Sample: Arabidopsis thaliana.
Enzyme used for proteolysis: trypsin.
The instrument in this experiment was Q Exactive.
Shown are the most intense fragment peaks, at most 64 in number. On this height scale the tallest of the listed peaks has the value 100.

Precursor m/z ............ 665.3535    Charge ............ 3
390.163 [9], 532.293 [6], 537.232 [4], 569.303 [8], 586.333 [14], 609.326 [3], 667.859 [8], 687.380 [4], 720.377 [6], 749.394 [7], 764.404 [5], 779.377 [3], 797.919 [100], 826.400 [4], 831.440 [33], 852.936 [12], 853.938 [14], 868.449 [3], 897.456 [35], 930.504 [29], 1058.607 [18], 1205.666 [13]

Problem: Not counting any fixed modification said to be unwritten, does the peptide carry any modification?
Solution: Nope.

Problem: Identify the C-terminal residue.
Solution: Arginine, i.e. R.

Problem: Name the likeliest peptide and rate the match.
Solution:
1. SIAQPYEFKVGSTPGKER (0.99)

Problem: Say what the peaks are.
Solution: {"569.303": "y5-NH3", "586.333": "y5", "667.859": "y12²⁺", "687.380": "y6", "749.394": "y13²⁺", "764.404": "internal PYEFKV", "797.919": "y14²⁺", "831.440": "y8", "852.936": "y15-H2O²⁺", "897.456": "y16²⁺", "930.504": "y9", "1058.607": "y10", "1205.666": "y11"}

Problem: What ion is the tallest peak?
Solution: At m/z 797.919 the ion is y14²⁺, which denotes the last 14 residues (PYEFKVGSTPGKER), charge 2+.

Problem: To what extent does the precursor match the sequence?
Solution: The expected m/z is 665.3496, making the error +5.9 ppm.

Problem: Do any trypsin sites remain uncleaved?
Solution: Yes, 2; the enzyme did not cut after K9 and K16.

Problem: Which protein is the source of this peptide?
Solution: Peptidyl-prolyl cis-trans isomerase FKBP18, chloroplastic (FKBP18, Q9LM71), residues 138 to 155 (other genes whose proteins hold it: 1).